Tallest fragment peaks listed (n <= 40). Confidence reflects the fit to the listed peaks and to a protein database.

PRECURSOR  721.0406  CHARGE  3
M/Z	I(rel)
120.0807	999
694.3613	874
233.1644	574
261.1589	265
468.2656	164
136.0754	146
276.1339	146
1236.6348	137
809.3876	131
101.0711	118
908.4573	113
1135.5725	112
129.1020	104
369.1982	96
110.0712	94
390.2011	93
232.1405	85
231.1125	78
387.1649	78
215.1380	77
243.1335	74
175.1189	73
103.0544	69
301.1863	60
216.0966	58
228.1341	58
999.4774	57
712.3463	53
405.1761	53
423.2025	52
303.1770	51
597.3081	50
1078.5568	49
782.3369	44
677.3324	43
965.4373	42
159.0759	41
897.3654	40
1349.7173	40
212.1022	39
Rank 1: FLEFQFLTGGLVDPEVHGR (99%)
Modified residues: none
Chemical formula: C101H149N25O28
Monoisotopic mass: 2160.1004 Da
Precursor mass error: -0.2 ppm
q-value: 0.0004
Protein match: Desmoplakin (Dsp, E9Q557)
Residues: 2738-2756
Precursor neutral mass: 2160.100 Da
Stretches of unproven order: F1-L2, F4-F6, G10-L11
Annotated peaks:
175.1189: y1 +R
232.1405: y2 +G
369.1982: y3 +H
468.2656: y4 +V
597.3081: y5 +E
694.3613: y6 +P
809.3876: y7 +D
908.4573: y8 +V
1078.5568: y10 +GL
1135.5725: y11 +G
1236.6348: y12 +T
1349.7173: y13 +L
261.1589: b2 +FL
390.2011: b3 +E
677.3324: y6-NH3
233.1644: a2
159.0759: TG internal
215.1380: LT internal
216.0966: TGG internal
228.1341: GGL internal
243.1335: LE internal
276.1339: FQ internal
387.1649: EFQ-H2O internal
405.1761: EFQ internal
423.2025: FQF internal
101.0711: Imm-Q
110.0712: Imm-H
120.0807: Imm-F

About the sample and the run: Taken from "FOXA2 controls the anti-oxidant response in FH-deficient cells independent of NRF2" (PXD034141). Organism of origin: Mus musculus. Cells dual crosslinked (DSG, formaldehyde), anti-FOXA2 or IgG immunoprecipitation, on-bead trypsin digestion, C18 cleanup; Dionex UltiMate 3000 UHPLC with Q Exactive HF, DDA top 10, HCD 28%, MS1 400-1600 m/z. Digested with trypsin. Mass spectrometer Q Exactive HF, fragmentation HCD.